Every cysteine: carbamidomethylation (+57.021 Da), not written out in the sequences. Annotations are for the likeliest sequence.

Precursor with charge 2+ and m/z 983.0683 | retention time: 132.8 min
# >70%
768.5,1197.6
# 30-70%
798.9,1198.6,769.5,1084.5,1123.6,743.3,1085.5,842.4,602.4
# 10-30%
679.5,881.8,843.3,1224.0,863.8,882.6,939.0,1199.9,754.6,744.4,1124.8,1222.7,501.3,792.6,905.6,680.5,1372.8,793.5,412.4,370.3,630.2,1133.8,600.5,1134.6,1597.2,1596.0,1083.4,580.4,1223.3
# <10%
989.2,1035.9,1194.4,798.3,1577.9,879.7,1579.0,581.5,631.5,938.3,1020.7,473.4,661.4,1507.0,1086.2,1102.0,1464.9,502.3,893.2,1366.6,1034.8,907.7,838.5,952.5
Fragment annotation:
370.3 → b3 or y4-H2O
501.3 → y5
600.5 → y6
630.2 → b5
743.3 → b6
744.4 → b6 isotope
768.5 → y8
769.5 → y8 isotope
798.9 → y15++
842.4 → b7
843.3 → b7 isotope
1084.5 → b9
1085.5 → b9 isotope
1123.6 → y11
1124.8 → y11 isotope
1197.6 → b10
1198.6 → b10 isotope
1222.7 → y12
1464.9 → b13
1577.9 → b14 or y15-H2O
1596.0 → y15
1597.2 → y15 isotope
Best match: [+26.0157]-DVEPYLVELLPAVIAKVA, 0.90
PTMs: an acetaldehyde adduct on the N-terminus
Theoretical neutral mass: 1964.1234 Da
Mass error: -0.7 ppm
Explained intensity: 58%
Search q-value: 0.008
Protein match: Elongation factor 3 (tef3, O94489)
Observed mass: 1964.122 Da
Order not fixed by the main ion series: D1-E3, P4-Y5, E8-L9, P11-A12, I14-A18

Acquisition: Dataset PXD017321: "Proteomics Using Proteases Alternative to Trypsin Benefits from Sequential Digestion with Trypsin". organism=Schizosaccharomyces pombe OY26. Acquired on LTQ Orbitrap Elite with CID. Low-resolution MS/MS; allow 0.5 m/z on fragment masses.